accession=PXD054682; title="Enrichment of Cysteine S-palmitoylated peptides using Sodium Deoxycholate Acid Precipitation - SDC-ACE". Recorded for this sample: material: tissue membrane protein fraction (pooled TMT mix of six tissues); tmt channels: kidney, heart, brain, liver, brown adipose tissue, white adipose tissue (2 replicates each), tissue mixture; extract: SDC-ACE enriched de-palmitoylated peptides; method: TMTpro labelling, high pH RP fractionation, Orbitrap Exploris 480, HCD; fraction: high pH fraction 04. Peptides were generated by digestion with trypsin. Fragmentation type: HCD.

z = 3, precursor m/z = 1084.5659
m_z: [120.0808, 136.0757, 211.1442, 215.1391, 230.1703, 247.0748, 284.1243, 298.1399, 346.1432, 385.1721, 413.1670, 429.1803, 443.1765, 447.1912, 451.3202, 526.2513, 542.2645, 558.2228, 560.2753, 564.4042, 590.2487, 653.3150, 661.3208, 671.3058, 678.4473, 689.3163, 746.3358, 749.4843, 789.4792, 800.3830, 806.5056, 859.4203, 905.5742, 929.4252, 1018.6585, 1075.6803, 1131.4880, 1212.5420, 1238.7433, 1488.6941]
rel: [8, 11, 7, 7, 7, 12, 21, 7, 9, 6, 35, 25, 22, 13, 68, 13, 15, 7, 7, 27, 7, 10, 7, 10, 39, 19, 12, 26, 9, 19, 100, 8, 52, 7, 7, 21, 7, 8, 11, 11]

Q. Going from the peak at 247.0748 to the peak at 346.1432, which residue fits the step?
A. Measured gap 99.0684 versus residue mass 99.0684: a match to valine (V).

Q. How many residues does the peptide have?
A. Peptide length = 27 residues.

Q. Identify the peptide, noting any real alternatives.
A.
#1 MDVTIEPSEEPLFPADELYGIVGANLK[TMTpro]: confident, 99%

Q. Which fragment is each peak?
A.
120.0808: immonium F
136.0757: immonium Y
211.1442: PL internal
215.1391: TI internal
247.0748: b2
284.1243: PAD internal
346.1432: b3
413.1670: PADE internal
429.1803: b4-H2O
443.1765: EPSE internal
447.1912: b4
451.3202: y1
526.2513: PADEL internal
542.2645: b5-H2O
560.2753: b5
564.4042: y2
653.3150: PSEEPL internal
661.3208: a6
671.3058: b6-H2O
678.4473: y3
689.3163: b6
749.4843: y4
789.4792: y5-NH3
806.5056: y5
905.5742: y6
1018.6585: y7
1075.6803: y8
1131.4880: b10
1238.7433: y9
1488.6941: b13

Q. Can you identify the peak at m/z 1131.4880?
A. At m/z 1131.4880 the ion is b10, which denotes the first 10 residues (MDVTIEPSEE), charge 1+.